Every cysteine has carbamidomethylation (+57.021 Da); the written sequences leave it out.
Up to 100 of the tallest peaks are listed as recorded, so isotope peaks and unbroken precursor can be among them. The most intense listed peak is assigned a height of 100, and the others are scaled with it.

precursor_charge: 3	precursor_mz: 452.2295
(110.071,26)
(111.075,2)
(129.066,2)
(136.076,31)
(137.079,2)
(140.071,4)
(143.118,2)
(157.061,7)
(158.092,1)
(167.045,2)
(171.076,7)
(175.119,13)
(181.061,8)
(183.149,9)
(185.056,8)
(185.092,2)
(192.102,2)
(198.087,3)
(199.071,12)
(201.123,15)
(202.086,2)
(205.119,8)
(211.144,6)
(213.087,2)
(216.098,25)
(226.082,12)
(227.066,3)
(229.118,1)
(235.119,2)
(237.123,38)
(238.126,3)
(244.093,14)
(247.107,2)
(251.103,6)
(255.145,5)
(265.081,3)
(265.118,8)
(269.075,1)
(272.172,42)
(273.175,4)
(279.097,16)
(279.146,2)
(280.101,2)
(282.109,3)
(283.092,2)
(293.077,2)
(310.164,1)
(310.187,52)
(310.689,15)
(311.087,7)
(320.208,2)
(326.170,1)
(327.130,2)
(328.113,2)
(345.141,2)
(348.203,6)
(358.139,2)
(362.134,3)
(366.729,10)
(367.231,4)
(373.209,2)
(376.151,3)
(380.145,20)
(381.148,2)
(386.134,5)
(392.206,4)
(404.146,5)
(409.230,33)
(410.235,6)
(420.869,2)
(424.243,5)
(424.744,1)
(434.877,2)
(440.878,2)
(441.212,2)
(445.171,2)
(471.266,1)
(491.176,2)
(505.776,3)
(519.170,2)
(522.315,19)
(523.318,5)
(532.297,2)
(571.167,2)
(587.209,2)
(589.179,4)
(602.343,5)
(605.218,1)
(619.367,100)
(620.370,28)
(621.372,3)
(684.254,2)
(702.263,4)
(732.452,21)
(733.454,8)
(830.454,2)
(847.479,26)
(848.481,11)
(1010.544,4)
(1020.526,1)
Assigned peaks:
  110.071 H immonium
  111.075 H immonium isotope
  136.076 Y immonium
  137.079 Y immonium isotope
  158.092 y1-17
  175.119 y1
  183.149 internal-LP-28
  201.123 internal-DL-28
  205.119 y3^2+
  211.144 internal-LP
  216.098 a2
  226.082 b2-18
  227.066 b2-17
  229.118 internal-DL
  235.119 internal-HP
  237.123 internal-TY-28
  238.126 internal-TY-28 isotope
  244.093 b2
  247.107 internal-TY-18
  251.103 internal-YD-28
  255.145 y2-17
  265.118 internal-TY
  272.172 y2
  273.175 y2 isotope
  279.097 internal-YD
  280.101 internal-YD isotope
  310.187 y5^2+
  310.689 y5^2+ isotope
  326.170 internal-DLP
  327.130 b3-18
  328.113 b3-17
  345.141 b3
  348.203 internal-PLH
  362.134 internal-TYD-18
  366.729 y6^2+
  367.231 y6^2+ isotope
  380.145 internal-TYD
  381.148 internal-TYD isotope
  392.206 y3-17
  409.230 y3
  410.235 y3 isotope
  424.243 y7^2+
  424.744 y7^2+ isotope
  491.176 b4-17
  505.776 y8^2+
  522.315 y4
  523.318 y4 isotope
  602.343 y5-17
  605.218 b5-18
  619.367 y5
  620.370 y5 isotope
  621.372 y5 2nd isotope
  732.452 y6
  733.454 y6 isotope
  830.454 y7-17
  847.479 y7
  848.481 y7 isotope
  1010.544 y8
ID: NETYDLPLHPR
Chance of being right: 0.99
Matched intensity: 84%
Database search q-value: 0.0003
Source protein: Retinal-specific phospholipid-transporting ATPase ABCA4 (ABCA4, F1MWM0)
Location: 2251-2261
Neutral mass: 1353.667 Da
Termini: one end was not made by the enzyme

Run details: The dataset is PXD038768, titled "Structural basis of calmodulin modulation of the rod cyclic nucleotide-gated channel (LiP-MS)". Species sampled: Bos taurus. The sample: material: rod outer segment membranes. enzyme=trypsin. For these measurements the instrument was Orbitrap Exploris 480 and fragmentation was done by HCD.